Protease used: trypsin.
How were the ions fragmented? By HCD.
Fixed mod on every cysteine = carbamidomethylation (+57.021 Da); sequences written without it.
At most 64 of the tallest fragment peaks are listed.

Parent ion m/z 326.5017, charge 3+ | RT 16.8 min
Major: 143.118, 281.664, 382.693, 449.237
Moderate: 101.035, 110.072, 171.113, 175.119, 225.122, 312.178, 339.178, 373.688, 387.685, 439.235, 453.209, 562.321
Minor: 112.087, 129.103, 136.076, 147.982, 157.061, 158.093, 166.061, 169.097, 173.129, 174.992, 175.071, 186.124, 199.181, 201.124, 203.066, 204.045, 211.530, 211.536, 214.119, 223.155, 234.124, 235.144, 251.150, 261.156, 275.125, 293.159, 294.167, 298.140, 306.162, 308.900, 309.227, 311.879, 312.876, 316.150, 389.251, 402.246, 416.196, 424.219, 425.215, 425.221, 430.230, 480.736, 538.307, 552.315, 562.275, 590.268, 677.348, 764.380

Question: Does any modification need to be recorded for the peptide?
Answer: Yes, specifically carbamylation on the N-terminus.

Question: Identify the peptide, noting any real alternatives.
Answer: (+43.01)-GLSDIHHR
Reliability: 0.99

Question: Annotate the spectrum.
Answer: 382.693: y6²⁺ | 281.664: y4²⁺ | 449.237: y3 | 312.178: y2 | 225.122: y3²⁺ | 175.119: y1 | 110.072: immonium H | 562.321: y4 | 101.035: b1 | 339.178: y5²⁺ | 439.235: y7²⁺ | 373.688: y6-H2O²⁺ | 453.209: internal SDIH | 677.348: y5 | 764.380: y6 | 203.066: internal SD | 251.150: internal IH | 201.124: internal LS | 293.159: y7³⁺ | 175.071: internal SD-CO | 214.119: b2 | 316.150: internal LSD | 112.087: immonium R-NH3 | 430.230: y7-H2O²⁺ | 298.140: internal LSD-H2O | 173.129: internal LS-CO | 186.124: a2 | 223.155: internal IH-CO | 275.125: internal HH | 294.167: y2-H2O | 158.093: y1-NH3